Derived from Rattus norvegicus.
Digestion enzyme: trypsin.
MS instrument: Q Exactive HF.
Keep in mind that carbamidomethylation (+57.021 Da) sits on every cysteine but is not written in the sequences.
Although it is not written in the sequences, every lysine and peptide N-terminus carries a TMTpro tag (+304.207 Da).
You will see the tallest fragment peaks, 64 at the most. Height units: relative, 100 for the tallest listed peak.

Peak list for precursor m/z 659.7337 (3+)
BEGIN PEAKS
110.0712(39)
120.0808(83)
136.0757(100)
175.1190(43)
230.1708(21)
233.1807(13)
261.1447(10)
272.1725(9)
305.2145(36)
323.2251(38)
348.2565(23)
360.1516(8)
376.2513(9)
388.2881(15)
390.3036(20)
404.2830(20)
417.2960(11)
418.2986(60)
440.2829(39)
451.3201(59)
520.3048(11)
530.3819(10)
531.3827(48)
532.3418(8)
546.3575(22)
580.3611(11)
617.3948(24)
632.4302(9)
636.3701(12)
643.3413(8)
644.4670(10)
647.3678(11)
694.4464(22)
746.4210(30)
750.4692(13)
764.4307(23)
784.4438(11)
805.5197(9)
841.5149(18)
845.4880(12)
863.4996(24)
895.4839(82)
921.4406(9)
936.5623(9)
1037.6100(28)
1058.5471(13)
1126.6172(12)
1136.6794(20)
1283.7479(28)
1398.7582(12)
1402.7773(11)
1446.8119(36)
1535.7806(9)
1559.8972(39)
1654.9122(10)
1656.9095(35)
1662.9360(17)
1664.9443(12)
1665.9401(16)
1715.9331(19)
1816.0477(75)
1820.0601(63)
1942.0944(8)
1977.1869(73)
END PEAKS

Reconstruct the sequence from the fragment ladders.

Precursor m/z 659.7337 at 3+ works out to 1976.179 Da neutral mass.

The y series is read from the C-terminus and starts from water plus a proton (19.018):
y1 175.1190: +156.1012 = R
y2 272.1725: +97.0535 = P
y4 805.5197: +533.3472 = a gap, perhaps K(+304.21) + T
y5 936.5623: +131.0426 = M
y6 1037.6100: +101.0477 = T
y7 1136.6794: +99.0694 = V
y8 1283.7479: +147.0685 = F
y9 1446.8119: +163.0640 = Y
y10 1559.8972: +113.0853 = L/I
From the final y ion to the whole peptide (MH+): 417.29 = L/I with the terminal +304.21

The b series goes from the N-terminus, and its starting value is a proton (1.007):
b1 418.2986: +417.2913 = L/I with the terminal +304.21
b2 531.3827: +113.0841 = L/I
b3 694.4464: +163.0637 = Y
b4 841.5149: +147.0685 = F

That gives LLYFVTM{533.3472}PR; these steps do not settle the rest. Each L may be isoleucine.

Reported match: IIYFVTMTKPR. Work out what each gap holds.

TK[TMTpro] accounts for the 533.3472 gap (calc. 533.350).
Its calculated mass is 1976.178 Da, and the precursor gives 1976.179.

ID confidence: 99%
Labelled peaks:
175.1190	y1
272.1725	y2
805.5197	y4
936.5623	y5
1037.6100	y6
1136.6794	y7
1283.7479	y8
1446.8119	y9
1559.8972	y10
418.2986	b1
531.3827	b2
694.4464	b3
841.5149	b4
390.3036	a1
1977.1869	prec
120.0808	F immonium
136.0757	Y immonium
305.2145	whole tag